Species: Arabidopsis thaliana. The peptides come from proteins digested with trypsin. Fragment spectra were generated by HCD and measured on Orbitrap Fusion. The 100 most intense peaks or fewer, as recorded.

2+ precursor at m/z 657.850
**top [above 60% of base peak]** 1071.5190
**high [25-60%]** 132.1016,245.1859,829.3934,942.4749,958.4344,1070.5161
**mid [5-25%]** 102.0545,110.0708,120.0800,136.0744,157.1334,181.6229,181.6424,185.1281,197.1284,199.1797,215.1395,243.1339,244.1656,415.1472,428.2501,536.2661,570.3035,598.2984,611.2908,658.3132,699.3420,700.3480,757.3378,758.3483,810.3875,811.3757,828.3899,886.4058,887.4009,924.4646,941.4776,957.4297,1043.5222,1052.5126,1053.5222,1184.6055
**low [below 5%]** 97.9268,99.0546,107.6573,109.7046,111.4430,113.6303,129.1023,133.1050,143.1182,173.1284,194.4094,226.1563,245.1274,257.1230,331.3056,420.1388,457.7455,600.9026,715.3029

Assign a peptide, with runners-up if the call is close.
  IAEFHTELELL	0.99

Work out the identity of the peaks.
245.19 (y2), 132.10 (y1), 1070.52 (b9), 828.39 (b7), 157.13 (a2), 598.30 (b5), 941.48 (b8), 185.13 (b2), 699.34 (b6), 1052.51 (b9-H2O), 102.05 (immonium E), 570.30 (a5), 700.35 (b6 isotope), 110.07 (immonium H), 810.39 (b7-H2O), 120.08 (immonium F), 133.11 (y1 isotope)

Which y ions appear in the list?
y1 and y2.

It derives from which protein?
26S proteasome non-ATPase regulatory subunit 8 homolog A (RPN12A, Q9SGW3), residues 122 to 132 (not unique: other genes encoding it, 1).

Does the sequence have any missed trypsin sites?
No missed sites.

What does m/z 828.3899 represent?
The peak at m/z 828.3899 is b7: the first 7 residues (IAEFHTE), charge 1+.